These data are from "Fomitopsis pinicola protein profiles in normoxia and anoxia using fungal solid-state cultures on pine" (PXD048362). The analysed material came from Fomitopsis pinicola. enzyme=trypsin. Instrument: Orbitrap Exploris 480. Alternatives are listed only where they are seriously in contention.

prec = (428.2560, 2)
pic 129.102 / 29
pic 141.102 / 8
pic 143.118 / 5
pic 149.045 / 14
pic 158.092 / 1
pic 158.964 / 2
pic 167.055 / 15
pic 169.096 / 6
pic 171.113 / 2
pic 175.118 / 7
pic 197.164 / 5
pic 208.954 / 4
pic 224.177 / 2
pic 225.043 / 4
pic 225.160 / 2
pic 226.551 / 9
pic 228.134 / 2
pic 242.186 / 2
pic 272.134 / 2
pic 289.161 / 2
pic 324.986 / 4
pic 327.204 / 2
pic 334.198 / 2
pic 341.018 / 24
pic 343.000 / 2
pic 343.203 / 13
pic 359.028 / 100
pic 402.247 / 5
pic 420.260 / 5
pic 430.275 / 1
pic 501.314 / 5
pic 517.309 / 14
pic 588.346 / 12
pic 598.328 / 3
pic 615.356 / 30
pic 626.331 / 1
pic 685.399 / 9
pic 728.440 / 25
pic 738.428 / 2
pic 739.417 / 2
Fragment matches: 175.118 y1, 430.275 y4, 517.309 y5, 588.346 y6, 685.399 y7, 343.203 y7 2+, 171.113 b2, 158.092 y1-NH3, 334.198 y7-H2O 2+, 738.428 y8-H2O, 143.118 a2
Best candidate: VAPASAAIR
How sure: very high
Mods: none
Precursor mass error: +0.1 ppm
Explained intensity: 18%
Bond coverage: 5 of 8
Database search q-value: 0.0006
Source protein: Catalase (FOMPIDRAFT_1147363, S8E811)